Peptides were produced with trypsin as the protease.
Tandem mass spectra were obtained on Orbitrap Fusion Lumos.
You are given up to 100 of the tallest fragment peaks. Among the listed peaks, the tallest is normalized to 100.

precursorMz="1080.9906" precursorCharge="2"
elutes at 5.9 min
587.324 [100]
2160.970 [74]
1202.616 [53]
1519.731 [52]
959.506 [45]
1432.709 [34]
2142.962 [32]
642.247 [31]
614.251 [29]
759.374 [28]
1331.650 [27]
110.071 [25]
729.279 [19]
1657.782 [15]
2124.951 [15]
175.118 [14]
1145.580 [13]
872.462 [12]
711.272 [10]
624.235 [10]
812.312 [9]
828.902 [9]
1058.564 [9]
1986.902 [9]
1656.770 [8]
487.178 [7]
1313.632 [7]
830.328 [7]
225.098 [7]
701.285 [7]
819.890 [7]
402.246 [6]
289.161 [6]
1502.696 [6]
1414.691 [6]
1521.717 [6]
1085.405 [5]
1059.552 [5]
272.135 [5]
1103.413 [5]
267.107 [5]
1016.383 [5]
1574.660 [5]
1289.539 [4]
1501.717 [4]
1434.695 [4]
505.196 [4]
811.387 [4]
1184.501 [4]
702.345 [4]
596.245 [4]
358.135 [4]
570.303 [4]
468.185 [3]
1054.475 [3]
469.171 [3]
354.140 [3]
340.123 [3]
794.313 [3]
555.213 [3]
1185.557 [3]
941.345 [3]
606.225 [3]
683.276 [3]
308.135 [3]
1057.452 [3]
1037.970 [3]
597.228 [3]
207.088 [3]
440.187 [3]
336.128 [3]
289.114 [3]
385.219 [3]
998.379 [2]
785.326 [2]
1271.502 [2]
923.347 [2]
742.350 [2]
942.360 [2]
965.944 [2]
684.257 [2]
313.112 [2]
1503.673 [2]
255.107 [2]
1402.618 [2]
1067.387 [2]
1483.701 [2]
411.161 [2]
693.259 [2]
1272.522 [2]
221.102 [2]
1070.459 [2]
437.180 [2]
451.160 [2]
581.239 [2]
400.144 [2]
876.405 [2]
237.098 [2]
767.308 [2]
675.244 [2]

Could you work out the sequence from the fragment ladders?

The neutral mass of the precursor (m/z 1080.9906, 2+) is 2159.967 Da.

y series from the C-terminal end, starting value H2O + H+ (19.018):
y1 175.118: +156.100 = R
y2 289.161: +114.043 = N
y3 402.246: +113.085 = L/I
y5 587.324: +185.078 = a gap that fits A + N, or G + Q (order open)
y6 702.345: +115.021 = D
y7 759.374: +57.029 = G
y8 872.462: +113.088 = L/I
y9 959.506: +87.044 = S
y10 1058.564: +99.058 = V
y11 1145.580: +87.016 = S
y12 1202.616: +57.036 = G
y13 1331.650: +129.034 = E
y14 1432.709: +101.059 = T
y15 1519.731: +87.022 = S
y16 1656.770: +137.039 = H
Taking the last y ion from MH+ leaves 504.20 = an open gap

b ions read from the N-terminal end; the starting point is a proton (1.007):
b ion 289.114: +288.107 = a gap that fits C(+57.02) + K, or C(+57.02) + Q (order open)
b ion 505.196: +216.082 = a gap that fits D + T, or E + S (order open)
b ion 642.247: +137.051 = H
b ion 729.279: +87.032 = S
b ion 830.328: +101.049 = T
b ion 1016.383: +186.055 = a gap that fits A + D, or E + G (order open)
b ion 1103.413: +87.030 = S
b ion 1574.660: +471.247 = an open gap

Putting the steps together: <288.107><216.082>HSTEGSVSLGD<185.078>LNR. This is not a full sequence. Read L as L or I.

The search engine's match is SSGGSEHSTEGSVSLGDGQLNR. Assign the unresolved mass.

- SSGG: calculated 288.107, observed 288.107
- SE: calculated 216.075, observed 216.082
- GQ: calculated 185.080, observed 185.078
The whole peptide comes to 2159.968 Da, against 2159.967 measured.

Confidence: high
Assigned peaks:
* 110.07 = imm. H
* 175.12 = y1+
* 207.09 = int. HS-H2O
* 225.10 = int. HS
* 267.11 = int. EH
* 272.14 = y2-NH3+
* 289.11 = b4+
* 289.16 = y2+
* 336.13 = int. SEH-H2O
* 354.14 = int. SEH
* 358.14 = b5-H2O+
* 385.22 = y3-NH3+
* 402.25 = y3+
* 411.16 = int. GSEH
* 487.18 = b6-H2O+
* 505.20 = b6+
* 570.30 = y5-NH3+
* 587.32 = y5+
* 614.25 = a7+
* 624.24 = b7-H2O+
* 642.25 = b7+
* 701.29 = a8+
* 702.35 = y6+
* 711.27 = b8-H2O+
* 729.28 = b8+
* 742.35 = y7-NH3+
* 759.37 = y7+
* 812.31 = b9-H2O+
* 819.89 = y16-H2O++
* 828.90 = y16++
* 830.33 = b9+
* 872.46 = y8+
* 941.35 = b10-H2O+
* 959.51 = y9+
* 998.38 = b11-H2O+
* 1016.38 = b11+
* 1058.56 = y10+
* 1085.41 = b12-H2O+
* 1103.41 = b12+
* 1145.58 = y11+
* 1184.50 = b13-H2O+
* 1202.62 = y12+
* 1271.50 = b14-H2O+
* 1289.54 = b14+
* 1313.63 = y13-H2O+
* 1331.65 = y13+
* 1402.62 = b15+
* 1414.69 = y14-H2O+
* 1432.71 = y14+
* 1501.72 = y15-H2O+
* 1502.70 = y15-NH3+
* 1519.73 = y15+
* 1574.66 = b17+
* 1656.77 = y16+
* 1657.78 = y16+ isotope
* 1986.90 = b21+
* 2160.97 = parent+